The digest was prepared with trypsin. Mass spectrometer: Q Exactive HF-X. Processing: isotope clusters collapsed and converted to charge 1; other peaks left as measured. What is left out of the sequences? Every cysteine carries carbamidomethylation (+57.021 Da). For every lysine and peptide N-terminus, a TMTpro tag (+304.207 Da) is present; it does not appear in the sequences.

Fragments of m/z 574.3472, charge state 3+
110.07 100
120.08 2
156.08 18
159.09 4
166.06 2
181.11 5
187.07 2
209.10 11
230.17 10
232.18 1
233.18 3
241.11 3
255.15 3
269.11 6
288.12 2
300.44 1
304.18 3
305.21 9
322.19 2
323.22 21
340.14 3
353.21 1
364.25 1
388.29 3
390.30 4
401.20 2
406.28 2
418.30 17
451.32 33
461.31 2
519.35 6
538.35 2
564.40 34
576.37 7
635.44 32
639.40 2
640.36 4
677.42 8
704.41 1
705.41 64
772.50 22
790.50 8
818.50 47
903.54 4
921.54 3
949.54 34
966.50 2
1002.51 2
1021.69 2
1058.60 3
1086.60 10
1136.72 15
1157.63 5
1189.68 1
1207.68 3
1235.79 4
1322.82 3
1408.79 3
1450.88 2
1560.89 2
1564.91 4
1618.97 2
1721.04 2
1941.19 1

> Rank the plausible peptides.
ITGEIMHALK
Match probability: 99%

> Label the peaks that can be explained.
* 110.07 = Imm-H
* 181.11 = int. HA-CO
* 187.07 = int. GE
* 209.10 = int. HA
* 241.11 = int. MH-CO
* 269.11 = int. MH
* 288.12 = int. TGE
* 305.21 = cleaved tag
* 322.19 = int. HAL
* 340.14 = int. MHA
* 390.30 = a1
* 401.20 = int. TGEI
* 418.30 = b1
* 451.32 = y1
* 519.35 = b2
* 564.40 = y2
* 576.37 = b3
* 635.44 = y3
* 677.42 = a4
* 705.41 = b4
* 772.50 = y4
* 790.50 = a5
* 818.50 = b5
* 903.54 = y5
* 921.54 = a6
* 949.54 = b6
* 1058.60 = a7
* 1086.60 = b7
* 1157.63 = b8
* 1721.04 = prec

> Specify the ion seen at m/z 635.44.
m/z: 635.44 | Ion: y3 | Description: the last 3 residues (ALK), charge 1+

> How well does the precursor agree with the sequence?
Taking 574.3474 as the calculated m/z, the error equals -0.3 ppm.